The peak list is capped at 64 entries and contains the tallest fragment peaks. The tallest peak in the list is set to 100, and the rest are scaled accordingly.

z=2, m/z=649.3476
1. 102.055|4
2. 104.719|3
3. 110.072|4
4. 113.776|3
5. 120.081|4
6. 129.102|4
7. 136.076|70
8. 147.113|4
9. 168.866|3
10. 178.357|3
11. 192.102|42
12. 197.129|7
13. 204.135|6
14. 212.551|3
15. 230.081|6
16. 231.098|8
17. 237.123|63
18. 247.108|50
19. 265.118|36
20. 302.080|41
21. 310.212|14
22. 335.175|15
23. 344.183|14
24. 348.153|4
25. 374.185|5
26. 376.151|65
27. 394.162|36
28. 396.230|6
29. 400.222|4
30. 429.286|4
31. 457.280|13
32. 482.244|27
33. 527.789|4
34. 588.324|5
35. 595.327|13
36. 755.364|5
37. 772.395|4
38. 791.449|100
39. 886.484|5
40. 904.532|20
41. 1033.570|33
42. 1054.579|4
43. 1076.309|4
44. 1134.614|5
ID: YTELPVLFMGK, 0.99
Mods: none
Elemental formula: C62H96N12O16S
Error: +1.4 ppm
Matched intensity: 81%
Backbone bonds with an ion: 9 of 10
Species: Liquorilactobacillus hordei
Precursor neutral mass: 1296.681 Da
Residues the ladder does not order: P5-V6
Fragment ions: 791.45 y7 | 136.08 imm Y | 376.15 b3-H2O | 237.12 a2 | 247.11 b2-H2O | 265.12 b2 | 394.16 b3 | 1033.57 y9 | 482.24 y4 | 904.53 y8 | 335.18 y3 | 310.21 int LPV | 344.18 int TEL | 595.33 y5 | 457.28 int PVLF | 231.10 int TE | 197.13 int PV | 396.23 y7^2 | 204.14 y2 | 1134.61 y10 | 588.32 int PVLFM | 129.10 y1-H2O | 120.08 imm F | 102.06 imm E | 147.11 y1

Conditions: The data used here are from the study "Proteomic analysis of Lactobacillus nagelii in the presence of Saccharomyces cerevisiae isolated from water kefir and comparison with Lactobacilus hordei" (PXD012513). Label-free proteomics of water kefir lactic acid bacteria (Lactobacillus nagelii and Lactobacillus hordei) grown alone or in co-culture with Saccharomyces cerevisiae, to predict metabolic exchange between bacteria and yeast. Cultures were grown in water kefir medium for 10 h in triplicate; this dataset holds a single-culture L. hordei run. Cultures TCA-precipitated, acetone washed, urea lysis with glass-bead disruption, DTT reduction, chloroacetamide alkylation, trypsin digestion, C18 desalting; nanoLC C18 120 min gradient on Q Exactive HF, data-dependent HCD, label-free. Sample details: organism: Liquorilactobacillus hordei; strain: TMW 1.1822; material: whole culture cells; treatment: none (single culture); time: 10 hour; medium: water kefir medium. The sample was digested using trypsin. Instrument: Q Exactive HF, HCD.